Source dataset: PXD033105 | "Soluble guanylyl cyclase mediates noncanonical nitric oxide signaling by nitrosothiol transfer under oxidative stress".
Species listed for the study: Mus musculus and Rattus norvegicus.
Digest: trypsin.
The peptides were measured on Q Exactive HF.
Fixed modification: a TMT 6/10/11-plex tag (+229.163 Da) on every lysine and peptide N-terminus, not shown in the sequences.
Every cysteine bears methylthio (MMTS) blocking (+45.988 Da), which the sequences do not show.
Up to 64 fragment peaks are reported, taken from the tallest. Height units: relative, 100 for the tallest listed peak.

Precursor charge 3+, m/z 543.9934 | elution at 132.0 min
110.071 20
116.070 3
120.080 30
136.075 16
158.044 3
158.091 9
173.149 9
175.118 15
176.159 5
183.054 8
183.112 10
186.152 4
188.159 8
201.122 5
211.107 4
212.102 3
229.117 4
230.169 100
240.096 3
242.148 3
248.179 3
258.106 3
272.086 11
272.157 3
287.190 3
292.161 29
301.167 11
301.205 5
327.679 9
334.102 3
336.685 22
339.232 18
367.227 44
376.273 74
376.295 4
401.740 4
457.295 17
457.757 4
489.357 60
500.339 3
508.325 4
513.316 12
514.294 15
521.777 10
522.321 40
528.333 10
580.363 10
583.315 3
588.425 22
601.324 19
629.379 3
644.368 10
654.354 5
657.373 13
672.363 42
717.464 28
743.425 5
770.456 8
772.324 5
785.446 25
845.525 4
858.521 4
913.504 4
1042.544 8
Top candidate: HFSALQEVIK (prob. 0.99)
Modifications: only the fixed ones | Elemental formula: C70[13C]8H126N16[15N]2O19 | Calculated monoisotopic mass: 1628.9656 Da | Precursor mass error: -4.4 ppm | Share of listed intensity explained: 71% | Source protein: Kinesin-like protein KIF2C (Kif2c, Q62909) | Species: Rattus norvegicus | Residues the ladder does not order: none
Explained peaks:
376.273 y1
489.357 y2
588.425 y3
717.464 y4
845.525 y5
367.227 b1
514.294 b2
601.324 b3
301.167 b3(2+)
672.363 b4
336.685 b4(2+)
785.446 b5
913.504 b6
1042.544 b7
521.777 b7(2+)
583.315 b3-H2O
292.161 b3-H2O(2+)
654.354 b4-H2O
327.679 b4-H2O(2+)
339.232 a1
644.368 a4
201.122 int. EV-CO
211.107 int. EV-H2O
229.117 int. EV
240.096 int. QE-H2O
242.148 int. LQ
258.106 int. QE
272.157 int. SAL
110.071 Imm-H
120.080 Imm-F
230.169 tag ion